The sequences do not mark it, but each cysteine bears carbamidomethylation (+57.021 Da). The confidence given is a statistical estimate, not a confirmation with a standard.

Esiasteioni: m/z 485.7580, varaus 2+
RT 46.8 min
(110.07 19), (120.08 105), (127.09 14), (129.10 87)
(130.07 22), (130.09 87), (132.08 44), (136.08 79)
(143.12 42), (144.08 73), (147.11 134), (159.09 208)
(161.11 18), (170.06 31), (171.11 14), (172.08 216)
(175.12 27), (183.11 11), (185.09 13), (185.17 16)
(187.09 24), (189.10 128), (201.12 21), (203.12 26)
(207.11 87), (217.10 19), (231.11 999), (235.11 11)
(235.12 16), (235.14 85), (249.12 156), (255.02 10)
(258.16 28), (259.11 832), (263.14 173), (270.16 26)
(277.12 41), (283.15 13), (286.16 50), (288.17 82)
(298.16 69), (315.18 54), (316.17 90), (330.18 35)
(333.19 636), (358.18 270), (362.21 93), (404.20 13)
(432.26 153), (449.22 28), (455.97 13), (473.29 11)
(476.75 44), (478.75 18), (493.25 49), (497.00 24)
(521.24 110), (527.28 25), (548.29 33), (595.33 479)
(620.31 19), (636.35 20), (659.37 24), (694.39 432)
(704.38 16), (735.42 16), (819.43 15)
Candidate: (+42.01)-SFVYVWK
Assignment confidence: 99%
Runners-up: nothing close
Chemical formula: C50H67N9O11
Calculated monoisotopic mass: 969.4960 Da
Precursor error: +5.6 ppm
Share of listed intensity explained: 66%
Source protein: Melanocyte protein PMEL (PMEL, P40967)
Position in protein: 148-154
Species: Homo sapiens
Precursor neutral mass: 969.501 Da
Stretches of unproven order: S1-F2
Identified fragments:
120.08,F immonium
129.10,y1-H2O
130.09,y1-NH3
136.08,Y immonium
147.11,y1
159.09,W immonium
235.14,internal-VY-CO
249.12,a2
258.16,internal-VW-CO
259.11,b2-H2O
263.14,internal-VY
277.12,b2
286.16,internal-VW
315.18,y2-H2O
316.17,y2-NH3
333.19,y2
358.18,b3-H2O
362.21,internal-VYV
432.26,y3
449.22,internal-YVW
476.75,precursor-H2O++
521.24,b4-H2O
548.29,internal-VYVW
595.33,y4
620.31,b5-H2O
694.39,y5

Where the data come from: Biological source: Homo sapiens. Digestion: trypsin. How were the ions fragmented? By HCD.